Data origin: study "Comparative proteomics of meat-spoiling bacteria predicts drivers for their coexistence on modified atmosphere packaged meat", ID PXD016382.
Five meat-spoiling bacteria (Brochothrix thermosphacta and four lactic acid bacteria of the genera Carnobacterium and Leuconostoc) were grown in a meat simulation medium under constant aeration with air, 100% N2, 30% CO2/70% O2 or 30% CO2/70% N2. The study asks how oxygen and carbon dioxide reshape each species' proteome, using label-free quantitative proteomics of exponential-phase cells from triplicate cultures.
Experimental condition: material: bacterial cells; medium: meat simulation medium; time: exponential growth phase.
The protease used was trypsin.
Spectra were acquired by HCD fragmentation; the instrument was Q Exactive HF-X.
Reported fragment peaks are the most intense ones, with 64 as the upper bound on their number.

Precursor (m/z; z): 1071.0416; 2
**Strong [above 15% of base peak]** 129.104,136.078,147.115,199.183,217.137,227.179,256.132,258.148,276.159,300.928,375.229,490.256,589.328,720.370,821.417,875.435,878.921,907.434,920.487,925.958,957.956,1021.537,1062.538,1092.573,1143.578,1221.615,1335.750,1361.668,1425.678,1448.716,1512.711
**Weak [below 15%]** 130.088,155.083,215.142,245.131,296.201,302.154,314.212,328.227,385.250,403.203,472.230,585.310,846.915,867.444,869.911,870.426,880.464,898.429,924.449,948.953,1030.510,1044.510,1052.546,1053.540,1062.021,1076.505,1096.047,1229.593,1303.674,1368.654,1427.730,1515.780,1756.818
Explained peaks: 147.115 = y1 +K; 276.159 = y2 +E; 375.229 = y3 +V; 490.256 = y4 +D; 589.328 = y5 +V; 720.370 = y6 +M; 821.417 = y7 +T; 920.487 = y8 +V; 1021.537 = y9 +T; 1092.573 = y10 +A; 1221.615 = y11 +E; 1368.654 = y12 +M[Oxidation]; 1425.678 = y13 +G; 1512.711 = y14 +S; 878.921 = y16++ +PF; 907.434 = y17++ +G; 957.956 = y18++ +T; 227.179 = b2 +II; 328.227 = b3 +T; 385.250 = b4 +G; 129.104 = y1-H2O; 130.088 = y1-NH3; 258.148 = y2-H2O; 1448.716 = y14-CH4SO; 869.911 = y16-H2O++; 875.435 = y17-CH4SO++; 898.429 = y17-H2O++; 925.958 = y18-CH4SO++; 948.953 = y18-H2O++; 199.183 = a2; 1062.538 = precursor-NH3++; 155.083 = GP internal; 215.142 = IT internal; 217.137 = PF-CO internal; 245.131 = PF internal; 256.132 = TGP internal; 302.154 = GPF internal; 403.203 = TGPF internal
Rank 1: IITGPFSGM[Oxidation]EATVTMVDVEK, very strong
Modified residues: oxidation on M9
Molecular formula: C93H153N21O32S2
Theoretical neutral mass: 2140.0432 Da
Matched intensity: 76%
Backbone bonds with an ion: 17 of 19
Neutral mass: 2140.069 Da
Residues whose order the peaks leave open: P5-F6